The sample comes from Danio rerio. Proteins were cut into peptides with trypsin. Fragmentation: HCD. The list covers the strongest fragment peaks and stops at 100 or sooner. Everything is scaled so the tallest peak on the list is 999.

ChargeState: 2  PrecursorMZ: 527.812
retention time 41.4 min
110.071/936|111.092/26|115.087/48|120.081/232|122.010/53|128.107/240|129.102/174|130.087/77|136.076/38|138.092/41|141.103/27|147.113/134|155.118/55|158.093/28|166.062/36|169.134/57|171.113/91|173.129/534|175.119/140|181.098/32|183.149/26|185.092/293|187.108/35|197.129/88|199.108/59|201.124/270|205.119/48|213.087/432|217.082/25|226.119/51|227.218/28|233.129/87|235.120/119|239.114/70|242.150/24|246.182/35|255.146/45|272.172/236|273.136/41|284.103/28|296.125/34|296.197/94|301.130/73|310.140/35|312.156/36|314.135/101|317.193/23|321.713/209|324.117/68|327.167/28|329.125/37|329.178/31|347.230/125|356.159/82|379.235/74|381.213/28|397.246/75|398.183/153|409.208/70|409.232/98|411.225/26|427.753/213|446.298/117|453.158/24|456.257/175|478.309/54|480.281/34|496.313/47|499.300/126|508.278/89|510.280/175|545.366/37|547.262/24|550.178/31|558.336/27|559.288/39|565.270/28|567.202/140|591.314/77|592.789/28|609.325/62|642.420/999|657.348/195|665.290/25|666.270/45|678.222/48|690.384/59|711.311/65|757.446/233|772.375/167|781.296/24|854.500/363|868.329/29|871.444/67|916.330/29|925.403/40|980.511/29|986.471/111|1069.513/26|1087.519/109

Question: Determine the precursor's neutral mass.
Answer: 1053.609 Da = 2 × (m/z − 1.00728).

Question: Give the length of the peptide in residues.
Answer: 10 residues in total.

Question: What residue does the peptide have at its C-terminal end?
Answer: It is lysine (K).

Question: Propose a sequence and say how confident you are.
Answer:
1. VTPDPVVTVK, very strong, 99%

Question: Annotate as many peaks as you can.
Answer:
- 642.420: y(6)
- 173.129: a(2)
- 854.500: y(8)
- 201.124: b(2)
- 757.446: y(7)
- 427.753: y(8)(2+)
- 321.713: y(6)(2+)
- 129.102: y(1)-H2O
- 147.113: y(1)
- 347.230: y(3)
- 446.298: y(4)
- 314.135: TPD internal
- 296.197: PVV internal
- 508.278: PDPVV internal
- 130.087: y(1)-NH3
- 591.314: b(6)-H2O
- 397.246: PVVT internal
- 409.208: PDPV internal
- 609.325: b(6)
- 690.384: b(7)-H2O
- 496.313: PVVTV internal
- 545.366: y(5)
- 312.156: DPV internal
- 310.140: PDP internal
- 246.182: y(2)
- 296.125: TPD-H2O internal
- 411.225: DPVV internal

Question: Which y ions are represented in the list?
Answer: y1, y2, y3, y4, y5, y6, y7 and y8.

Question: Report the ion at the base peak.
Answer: mz=642.420; ion=y(6); description=the last 6 residues (PVVTVK), charge 1+